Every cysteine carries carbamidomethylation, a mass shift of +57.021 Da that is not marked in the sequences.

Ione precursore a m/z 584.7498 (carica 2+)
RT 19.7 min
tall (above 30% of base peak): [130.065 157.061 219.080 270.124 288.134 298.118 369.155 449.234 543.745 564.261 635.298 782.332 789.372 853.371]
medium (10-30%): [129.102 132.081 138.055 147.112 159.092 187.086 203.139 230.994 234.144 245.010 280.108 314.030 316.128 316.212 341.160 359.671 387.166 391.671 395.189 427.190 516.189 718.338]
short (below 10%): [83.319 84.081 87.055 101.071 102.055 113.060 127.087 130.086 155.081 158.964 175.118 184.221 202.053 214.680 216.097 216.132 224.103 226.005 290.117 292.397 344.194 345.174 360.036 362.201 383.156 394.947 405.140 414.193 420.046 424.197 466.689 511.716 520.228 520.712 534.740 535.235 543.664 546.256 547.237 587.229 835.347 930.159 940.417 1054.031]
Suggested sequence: EWAM[+15.9949]ADSQSK
Estimated confidence: 99%
Mods: oxidation on M4
Monoisotopic mass: 1167.4866 Da
Precursor error: -1.4 ppm
Bond coverage: 9 of 9
Protein match: Amyloid beta precursor like protein 1 (Aplp1, Q03157)
Location: 335-344
Organism: Mus musculus
Precursor neutral mass: 1167.485 Da
Order not shown by the fragments: none
Ion assignments:
84.081  imm. K-NH3
101.071  imm. Q
102.055  a1
129.102  y1-H2O
130.086  y1-NH3
147.112  y1
159.092  imm. W
216.097  internal-SQ
216.132  y2-H2O
219.080  internal-AM[+15.9949]
234.144  y2
288.134  a2
290.117  internal-AM[+15.9949]A
298.118  b2-H2O
316.128  b2
344.194  y3-H2O
345.174  y3-NH3
359.671  y7-CH4SO(2+)
362.201  y3
369.155  b3-H2O
383.156  y7-NH3(2+)
387.166  b3
391.671  y7(2+)
395.189  y8-CH4SO(2+)
427.190  y8(2+)
449.234  y4
511.716  y9-NH3(2+)
516.189  b4-H2O
520.228  y9(2+)
546.256  y5-H2O
547.237  y5-NH3
564.261  y5
587.229  b5-H2O
635.298  y6
718.338  y7-CH4SO
782.332  y7
789.372  y8-CH4SO
853.371  y8

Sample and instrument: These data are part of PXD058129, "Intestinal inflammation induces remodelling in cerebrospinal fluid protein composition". Sample from Mus musculus. Mice with colitis induced by dextran sodium sulfate were compared with control mice to test how peripheral intestinal inflammation changes cerebrospinal fluid protein composition. Label-free proteomics was run on single-animal CSF samples. Conditions of this sample: material: cerebrospinal fluid; extract: ENRICH-iST bead enrichment. Protein cleavage by trypsin. Data acquired on Q Exactive.